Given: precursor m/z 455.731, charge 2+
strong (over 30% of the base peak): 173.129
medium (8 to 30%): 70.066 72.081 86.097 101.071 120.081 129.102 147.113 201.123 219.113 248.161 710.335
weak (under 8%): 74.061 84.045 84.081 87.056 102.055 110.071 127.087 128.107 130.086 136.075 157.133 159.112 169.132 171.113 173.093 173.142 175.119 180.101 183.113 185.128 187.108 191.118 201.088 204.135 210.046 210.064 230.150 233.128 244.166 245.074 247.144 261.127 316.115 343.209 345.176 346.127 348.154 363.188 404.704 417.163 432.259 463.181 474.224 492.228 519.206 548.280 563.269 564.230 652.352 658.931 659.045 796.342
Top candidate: TVFAEDTK
Reliability: firm, 99%
Chemical formula: C40H63N9O15 | Intensity explained: 74% | Bond coverage: 6 of 7 | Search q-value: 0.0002 | From protein: Calsequestrin (csq-1, Q20203)
Annotated peaks: 173.129 a2; 248.161 y2; 710.335 y6; 201.123 b2; 120.081 imm. F; 129.102 y1-18; 147.113 y1; 219.113 int(FA); 72.081 imm. V; 563.269 y5; 74.061 a1; 492.228 y4; 191.118 int(FA-28); 363.188 y3; 84.081 imm. K-17; 230.150 y2-18; 130.086 y1-17; 84.045 imm. E-18; 463.181 int(FAED); 474.224 y4-18; 348.154 int(FAE); 316.115 int(AED); 173.093 int(AE-28); 102.055 imm. E; 417.163 int(AEDT); 345.176 y3-18; 346.127 int(EDT); 247.144 int(VF); 201.088 int(AE); 183.113 b2-18

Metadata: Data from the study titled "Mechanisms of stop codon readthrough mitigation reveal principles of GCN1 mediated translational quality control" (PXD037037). The study's record names Caenorhabditis elegans and Homo sapiens. The protease here was trypsin. The mass spectrometer used was Q Exactive HF, with HCD as the fragmentation method.